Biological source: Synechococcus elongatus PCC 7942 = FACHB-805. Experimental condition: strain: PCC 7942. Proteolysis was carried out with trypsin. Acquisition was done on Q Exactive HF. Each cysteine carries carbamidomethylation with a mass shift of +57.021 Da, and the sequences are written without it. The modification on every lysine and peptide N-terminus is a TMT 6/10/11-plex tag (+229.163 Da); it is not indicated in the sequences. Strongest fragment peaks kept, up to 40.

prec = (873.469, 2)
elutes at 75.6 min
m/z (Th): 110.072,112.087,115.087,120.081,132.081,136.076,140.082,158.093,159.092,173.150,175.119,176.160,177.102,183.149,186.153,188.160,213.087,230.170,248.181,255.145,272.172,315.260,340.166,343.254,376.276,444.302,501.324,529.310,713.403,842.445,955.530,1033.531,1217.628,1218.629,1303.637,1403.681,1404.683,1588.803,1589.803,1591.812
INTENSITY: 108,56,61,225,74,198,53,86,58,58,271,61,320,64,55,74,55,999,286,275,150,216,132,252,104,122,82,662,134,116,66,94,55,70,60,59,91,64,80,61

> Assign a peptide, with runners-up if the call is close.
1) LTGPDELFDGSLPR - 99%

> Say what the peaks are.
230.170 cleaved tag, 529.310 y5, 255.145 y2-NH3, 175.119 y1, 343.254 b1, 120.081 imm. F, 315.260 a1, 272.172 y2, 713.403 b5, 444.302 b2, 842.445 b6, 1033.531 y9, 1404.683 y13 M+1, 158.093 y1-NH3, 501.324 b3, 1218.629 b9 M+1, 955.530 b7, 1403.681 y13, 112.087 imm. R-NH3, 1217.628 b9, 213.087 int PD

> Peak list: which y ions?
y1, y2, y5, y9 and y13.